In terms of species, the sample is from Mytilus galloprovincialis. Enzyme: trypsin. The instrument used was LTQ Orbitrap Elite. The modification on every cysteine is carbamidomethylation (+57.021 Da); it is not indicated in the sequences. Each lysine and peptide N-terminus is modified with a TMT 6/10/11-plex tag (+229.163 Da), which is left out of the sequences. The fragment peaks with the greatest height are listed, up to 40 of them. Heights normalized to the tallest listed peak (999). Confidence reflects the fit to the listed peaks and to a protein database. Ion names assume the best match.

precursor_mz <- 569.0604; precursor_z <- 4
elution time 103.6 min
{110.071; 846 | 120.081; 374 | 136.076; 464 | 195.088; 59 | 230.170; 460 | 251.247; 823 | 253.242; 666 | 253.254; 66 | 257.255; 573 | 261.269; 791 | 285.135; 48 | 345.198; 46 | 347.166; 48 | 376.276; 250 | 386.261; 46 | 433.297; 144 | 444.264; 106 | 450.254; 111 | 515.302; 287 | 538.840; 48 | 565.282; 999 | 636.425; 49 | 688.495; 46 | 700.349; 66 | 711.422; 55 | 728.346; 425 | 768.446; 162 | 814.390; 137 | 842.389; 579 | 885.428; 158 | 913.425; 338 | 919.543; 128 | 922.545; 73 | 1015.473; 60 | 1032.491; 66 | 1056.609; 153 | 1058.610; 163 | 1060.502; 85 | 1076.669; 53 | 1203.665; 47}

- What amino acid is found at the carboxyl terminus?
  K, that is, lysine.

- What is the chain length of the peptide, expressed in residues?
  13 residues.

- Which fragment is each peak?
  b3 (565.282) | Imm-H (110.071) | b5 (842.389) | Imm-Y (136.076) | intact tag (230.170) | b4 (728.346) | Imm-F (120.081) | b6 (913.425) | y1 (376.276) | a6 (885.428) | a5 (814.390) | b2 (450.254) | b7 (1060.502) | a4 (700.349) | y5 (1076.669) | y5++ (538.840) | FH internal (285.135)

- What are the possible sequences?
  GYDYNAFHDDIKK
Certainty: 99%

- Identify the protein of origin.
  Dynein heavy chain, axonemal (MGAL_10B071738, A0A8B6E1I1), residues 2483 to 2495.

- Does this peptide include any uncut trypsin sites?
  The count is 1, after K12.